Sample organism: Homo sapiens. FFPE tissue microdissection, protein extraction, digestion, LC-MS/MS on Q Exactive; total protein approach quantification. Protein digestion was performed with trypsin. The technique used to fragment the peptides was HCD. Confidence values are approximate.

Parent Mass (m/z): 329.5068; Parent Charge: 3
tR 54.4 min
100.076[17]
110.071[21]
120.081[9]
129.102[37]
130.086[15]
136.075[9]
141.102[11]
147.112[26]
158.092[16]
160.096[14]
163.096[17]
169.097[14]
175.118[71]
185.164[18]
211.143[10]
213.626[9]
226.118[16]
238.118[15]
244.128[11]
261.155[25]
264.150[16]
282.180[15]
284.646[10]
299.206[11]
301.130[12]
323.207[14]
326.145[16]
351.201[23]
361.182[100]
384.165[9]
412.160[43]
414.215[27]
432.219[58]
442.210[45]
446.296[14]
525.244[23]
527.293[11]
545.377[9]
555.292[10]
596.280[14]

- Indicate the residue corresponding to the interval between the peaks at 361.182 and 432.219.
  Gap: 71.037 | Match: alanine (A) | Residue mass: 71.037

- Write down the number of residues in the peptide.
  9 residues in total.

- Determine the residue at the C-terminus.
  R, that is, arginine.

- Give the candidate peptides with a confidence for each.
  IPAC[Carbamidomethyl]IAGER
Probability correct: 99%
Lower-ranked matches: -

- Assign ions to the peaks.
  internal PA-CO 141.10, y1-NH3 158.09, internal PA 169.10, y1 175.12, b2 211.14, y5-H2O^2 264.15, b3 282.18, y3 361.18, a4 414.22, y4 432.22, b4 442.21, y5-H2O 527.29, b5 555.29

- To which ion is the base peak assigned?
  Identity of m/z 361.182: y3 - the last 3 residues (GER), charge 1+.

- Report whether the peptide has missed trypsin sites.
  No site was missed.

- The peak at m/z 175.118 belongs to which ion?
  The ion observed at m/z 175.118 is y1. It represents the last residue (R), charge 1+.